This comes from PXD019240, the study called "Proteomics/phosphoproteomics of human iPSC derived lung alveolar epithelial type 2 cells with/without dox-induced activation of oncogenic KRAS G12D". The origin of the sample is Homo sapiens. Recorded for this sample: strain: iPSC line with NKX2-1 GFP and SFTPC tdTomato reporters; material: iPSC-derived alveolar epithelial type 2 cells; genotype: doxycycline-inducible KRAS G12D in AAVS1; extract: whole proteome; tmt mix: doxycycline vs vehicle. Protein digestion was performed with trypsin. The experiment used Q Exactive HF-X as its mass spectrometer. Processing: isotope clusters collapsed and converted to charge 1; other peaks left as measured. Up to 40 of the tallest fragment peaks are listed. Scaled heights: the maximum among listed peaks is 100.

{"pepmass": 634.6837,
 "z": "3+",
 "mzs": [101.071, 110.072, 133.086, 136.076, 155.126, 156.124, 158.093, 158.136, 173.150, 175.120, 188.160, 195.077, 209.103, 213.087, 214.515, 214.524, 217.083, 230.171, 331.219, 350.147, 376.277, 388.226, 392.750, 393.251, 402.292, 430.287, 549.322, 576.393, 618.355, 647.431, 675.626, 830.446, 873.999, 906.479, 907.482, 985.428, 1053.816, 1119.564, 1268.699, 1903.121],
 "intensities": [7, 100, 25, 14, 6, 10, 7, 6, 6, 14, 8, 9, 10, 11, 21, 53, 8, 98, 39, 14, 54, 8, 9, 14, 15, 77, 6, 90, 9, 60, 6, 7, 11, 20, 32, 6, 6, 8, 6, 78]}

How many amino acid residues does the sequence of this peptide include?
Its length is 13 residues.

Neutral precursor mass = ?
Applying (m/z − 1.00728) × 3 yields 1901.029 Da.

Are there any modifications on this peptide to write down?
Yes, record a TMT 6/10/11-plex tag on the N-terminus and a TMT 6/10/11-plex tag on K13.

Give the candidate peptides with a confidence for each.
  (+229.16)-TVPYTDPDHASLK(+229.16) | 99%

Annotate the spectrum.
376.277 y1
576.393 y3
647.431 y4
392.750 y5²⁺
331.219 b1
430.287 b2
906.479 b6
402.292 a2
209.103 internal-HA
213.087 internal-DP
217.083 internal-TD
350.147 internal-PDH
110.072 immonium H
136.076 immonium Y
230.171 intact tag

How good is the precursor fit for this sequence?
The calculated m/z is 634.6840, so the error is -0.4 ppm.

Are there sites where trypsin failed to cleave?
Count: 0.